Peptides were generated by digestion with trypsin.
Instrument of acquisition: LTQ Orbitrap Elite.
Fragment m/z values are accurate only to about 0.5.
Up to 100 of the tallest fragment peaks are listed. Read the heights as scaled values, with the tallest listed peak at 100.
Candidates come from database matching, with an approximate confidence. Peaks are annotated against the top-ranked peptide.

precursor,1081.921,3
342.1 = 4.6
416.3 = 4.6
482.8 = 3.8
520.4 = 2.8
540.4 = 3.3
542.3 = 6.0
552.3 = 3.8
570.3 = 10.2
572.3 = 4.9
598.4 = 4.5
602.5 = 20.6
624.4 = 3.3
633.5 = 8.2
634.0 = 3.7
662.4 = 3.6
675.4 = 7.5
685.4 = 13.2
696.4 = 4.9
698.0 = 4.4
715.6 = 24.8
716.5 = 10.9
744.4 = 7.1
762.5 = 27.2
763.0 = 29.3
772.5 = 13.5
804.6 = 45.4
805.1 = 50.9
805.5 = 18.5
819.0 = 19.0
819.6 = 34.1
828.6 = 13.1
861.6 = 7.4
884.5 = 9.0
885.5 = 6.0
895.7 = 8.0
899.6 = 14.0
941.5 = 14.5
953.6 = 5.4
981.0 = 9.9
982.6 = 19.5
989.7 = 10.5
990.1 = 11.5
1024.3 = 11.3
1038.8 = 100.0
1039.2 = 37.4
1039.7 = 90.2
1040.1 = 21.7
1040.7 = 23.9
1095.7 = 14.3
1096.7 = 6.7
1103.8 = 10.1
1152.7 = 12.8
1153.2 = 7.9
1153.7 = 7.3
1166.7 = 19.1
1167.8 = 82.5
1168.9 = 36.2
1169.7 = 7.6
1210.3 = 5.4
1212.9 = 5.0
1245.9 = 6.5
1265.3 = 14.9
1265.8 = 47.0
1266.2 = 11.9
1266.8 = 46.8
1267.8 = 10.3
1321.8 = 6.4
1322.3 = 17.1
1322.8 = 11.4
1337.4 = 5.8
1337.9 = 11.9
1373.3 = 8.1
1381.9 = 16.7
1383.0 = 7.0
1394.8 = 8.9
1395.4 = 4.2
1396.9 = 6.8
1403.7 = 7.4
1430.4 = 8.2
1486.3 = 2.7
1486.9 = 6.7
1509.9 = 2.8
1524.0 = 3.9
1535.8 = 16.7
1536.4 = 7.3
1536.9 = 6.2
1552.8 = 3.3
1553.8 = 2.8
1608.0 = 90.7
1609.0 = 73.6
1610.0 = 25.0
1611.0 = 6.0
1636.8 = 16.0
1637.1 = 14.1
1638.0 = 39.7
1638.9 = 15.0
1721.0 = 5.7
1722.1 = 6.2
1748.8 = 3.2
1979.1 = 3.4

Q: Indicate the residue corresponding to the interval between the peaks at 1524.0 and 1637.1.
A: The two peaks differ by 113.1; this matches leucine or isoleucine (L/I), residue mass 113.1.

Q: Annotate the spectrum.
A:
602.5  y5
715.6  y6
828.6  y7
1038.8  y9
1167.8  y10
1381.9  y12
1608.0  y14
804.6  y14++
1721.0  y15
1979.1  y17
1486.9  y26++
1024.3  y27+++
772.5  b7
982.6  b9
1095.7  b10
1166.7  b11
1265.8  b12
633.5  b12++
1394.8  b13
698.0  b13++
1524.0  b14
762.5  b14++
1637.1  b15
819.0  b15++
989.7  b18++
1039.2  b19++
1103.8  b20++
1265.3  b23++
1321.8  b24++
744.4  a7
716.5  y6 13C
1096.7  b10 13C
1168.9  y10 13C
1383.0  y12 13C
1609.0  y14 13C
1722.1  y15 13C

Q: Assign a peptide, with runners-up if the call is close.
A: SSPSRQEPILAVEELPEDVEPLLLTNLVR
Probability correct: 0.99